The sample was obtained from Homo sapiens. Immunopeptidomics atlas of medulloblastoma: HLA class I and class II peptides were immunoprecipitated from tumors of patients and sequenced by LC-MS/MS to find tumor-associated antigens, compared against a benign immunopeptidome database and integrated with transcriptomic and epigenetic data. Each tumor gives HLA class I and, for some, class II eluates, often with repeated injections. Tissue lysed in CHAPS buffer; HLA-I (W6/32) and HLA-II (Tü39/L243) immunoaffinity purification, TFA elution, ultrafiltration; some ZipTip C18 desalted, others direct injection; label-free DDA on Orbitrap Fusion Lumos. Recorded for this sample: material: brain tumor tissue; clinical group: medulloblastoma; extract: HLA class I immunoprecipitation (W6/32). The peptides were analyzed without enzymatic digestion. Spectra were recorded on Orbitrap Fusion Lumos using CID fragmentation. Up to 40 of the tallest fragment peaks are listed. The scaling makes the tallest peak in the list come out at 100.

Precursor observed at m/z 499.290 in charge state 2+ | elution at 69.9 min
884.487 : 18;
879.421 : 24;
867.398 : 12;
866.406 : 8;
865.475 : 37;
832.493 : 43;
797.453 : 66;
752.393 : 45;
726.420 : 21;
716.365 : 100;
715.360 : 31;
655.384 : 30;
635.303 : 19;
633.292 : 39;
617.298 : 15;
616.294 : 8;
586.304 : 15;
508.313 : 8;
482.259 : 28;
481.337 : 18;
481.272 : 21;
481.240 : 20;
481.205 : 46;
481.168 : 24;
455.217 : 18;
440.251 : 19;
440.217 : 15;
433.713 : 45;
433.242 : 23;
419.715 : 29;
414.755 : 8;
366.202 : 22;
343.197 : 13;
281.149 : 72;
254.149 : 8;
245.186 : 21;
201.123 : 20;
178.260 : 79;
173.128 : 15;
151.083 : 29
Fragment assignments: 508.313 -> y4, 655.384 -> y5, 726.420 -> y6, 797.453 -> y7, 884.487 -> y8, 201.123 -> b2, 343.197 -> b4, 832.493 -> b8, 254.149 -> b3-H2O, 173.128 -> a2
Hits: {"ISAAFKTLF": "confident"}
PTMs: none; Calculated mass: 996.5644 Da; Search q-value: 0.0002; Taxon: Homo sapiens; Measured neutral mass: 996.565 Da; Residues whose order the peaks leave open: K6-L8